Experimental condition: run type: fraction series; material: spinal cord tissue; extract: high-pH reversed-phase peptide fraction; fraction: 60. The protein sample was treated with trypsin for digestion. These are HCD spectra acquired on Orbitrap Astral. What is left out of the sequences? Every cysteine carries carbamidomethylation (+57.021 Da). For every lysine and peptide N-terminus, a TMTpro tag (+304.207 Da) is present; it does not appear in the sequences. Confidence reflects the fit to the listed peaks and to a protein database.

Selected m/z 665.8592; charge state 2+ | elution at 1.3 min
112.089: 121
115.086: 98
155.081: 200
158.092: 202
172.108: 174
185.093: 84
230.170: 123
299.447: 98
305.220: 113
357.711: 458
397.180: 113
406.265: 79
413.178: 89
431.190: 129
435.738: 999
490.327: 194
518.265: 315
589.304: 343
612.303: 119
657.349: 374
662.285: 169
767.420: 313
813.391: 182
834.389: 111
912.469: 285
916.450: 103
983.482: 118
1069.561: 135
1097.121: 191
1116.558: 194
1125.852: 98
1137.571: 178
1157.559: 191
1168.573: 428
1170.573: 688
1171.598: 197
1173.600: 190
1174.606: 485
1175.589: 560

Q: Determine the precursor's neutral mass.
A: By the relation M = (m/z − 1.00728) × 2, M is 1329.704 Da.

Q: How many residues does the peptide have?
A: 11 residues.

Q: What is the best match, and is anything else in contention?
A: NVHSAGAAGSR
Estimated confidence: 99%

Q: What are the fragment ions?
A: y1-NH3 at 158.092, b6++ at 435.738, a2 at 490.327, y6 at 518.265, y7 at 589.304, precursor-NH3++ at 657.349, y9 at 813.391, y10 at 912.469, b9 at 1069.561

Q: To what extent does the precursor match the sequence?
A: The calculated m/z comes out at 665.8610, for an error of -2.7 ppm.

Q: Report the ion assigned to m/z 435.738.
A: The identity of the m/z 435.738 peak is b6++: the first 6 residues (NVHSAG), charge 2+.

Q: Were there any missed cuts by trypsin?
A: Zero missed sites.

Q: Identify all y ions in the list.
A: y6, y7, y9 and y10.